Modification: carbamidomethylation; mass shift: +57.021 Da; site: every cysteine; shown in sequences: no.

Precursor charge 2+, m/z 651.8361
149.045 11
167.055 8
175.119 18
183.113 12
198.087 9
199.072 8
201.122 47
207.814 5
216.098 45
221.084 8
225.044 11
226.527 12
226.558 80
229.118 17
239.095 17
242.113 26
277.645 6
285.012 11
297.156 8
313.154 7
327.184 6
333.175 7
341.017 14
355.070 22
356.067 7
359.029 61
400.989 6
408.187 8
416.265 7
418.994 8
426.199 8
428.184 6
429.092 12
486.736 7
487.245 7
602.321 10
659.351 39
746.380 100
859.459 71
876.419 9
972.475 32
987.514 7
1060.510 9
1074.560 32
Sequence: EVSQLSGGELQR
Assignment confidence: 0.99
Modified residues: none; Calculated monoisotopic mass: 1301.6575 Da; Mass error: +0.1 ppm; Share of listed intensity explained: 48%; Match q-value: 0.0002; Observed mass: 1301.658 Da
Interpreted peaks: 175.119 is y1, 416.265 is y3, 602.321 is y5, 659.351 is y6, 746.380 is y7, 859.459 is y8, 987.514 is y9, 1074.560 is y10, 229.118 is b2, 426.199 is b4-H2O, 201.122 is a2, 198.087 is SQ-H2O internal, 216.098 is SQ internal

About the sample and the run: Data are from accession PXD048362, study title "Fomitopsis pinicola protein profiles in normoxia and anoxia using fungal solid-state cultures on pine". The sample is from Fomitopsis pinicola. The proteins were cleaved with trypsin. The peptides were measured on Orbitrap Exploris 480.